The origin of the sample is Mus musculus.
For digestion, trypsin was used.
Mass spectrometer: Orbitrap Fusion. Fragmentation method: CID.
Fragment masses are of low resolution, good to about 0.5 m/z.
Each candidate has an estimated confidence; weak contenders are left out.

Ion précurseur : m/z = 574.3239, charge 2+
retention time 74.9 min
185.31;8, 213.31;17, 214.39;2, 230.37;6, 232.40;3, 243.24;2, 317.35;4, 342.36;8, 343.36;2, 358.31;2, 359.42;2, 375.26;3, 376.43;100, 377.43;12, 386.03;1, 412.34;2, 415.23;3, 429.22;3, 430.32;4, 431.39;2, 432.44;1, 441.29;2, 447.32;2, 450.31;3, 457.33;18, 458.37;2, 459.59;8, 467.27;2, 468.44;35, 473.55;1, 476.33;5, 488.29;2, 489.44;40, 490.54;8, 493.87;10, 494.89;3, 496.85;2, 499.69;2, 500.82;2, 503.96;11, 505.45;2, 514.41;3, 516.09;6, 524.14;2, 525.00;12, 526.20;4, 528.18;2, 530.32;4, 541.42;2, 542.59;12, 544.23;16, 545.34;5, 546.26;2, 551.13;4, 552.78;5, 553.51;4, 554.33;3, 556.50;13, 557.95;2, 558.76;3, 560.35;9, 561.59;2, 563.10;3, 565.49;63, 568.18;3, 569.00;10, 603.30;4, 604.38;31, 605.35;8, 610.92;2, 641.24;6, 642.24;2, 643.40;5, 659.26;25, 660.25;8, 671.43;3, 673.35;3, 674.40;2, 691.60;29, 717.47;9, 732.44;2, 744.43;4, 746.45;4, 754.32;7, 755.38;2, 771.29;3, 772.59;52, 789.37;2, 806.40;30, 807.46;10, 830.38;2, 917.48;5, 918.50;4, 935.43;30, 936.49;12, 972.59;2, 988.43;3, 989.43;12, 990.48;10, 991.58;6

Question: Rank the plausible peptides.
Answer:
1. VLEDSDLK(tmt), 99%

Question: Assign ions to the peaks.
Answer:
a(2) 185.31
b(2) 213.31
b(3) 342.36
y(1) 376.43
y(1) iso1 377.43
b(4) 457.33
b(4) iso1 458.37
y(6)++ 468.44
y(2) 489.44
y(2) iso1 490.54
y(7)++ 525.00
b(5) 544.23
b(5) iso1 545.34
p-H2O++ 565.49
y(3) 604.38
y(3) iso1 605.35
b(6) 659.26
b(6) iso1 660.25
y(4) 691.60
b(7) 772.59
y(5) 806.40
y(5) iso1 807.46
y(6)-H2O 917.48
y(6) 935.43
y(6) iso1 936.49

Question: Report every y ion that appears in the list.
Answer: y1, y2, y3, y4, y5, y6 and y7.

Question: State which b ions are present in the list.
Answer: b2, b3, b4, b5, b6 and b7.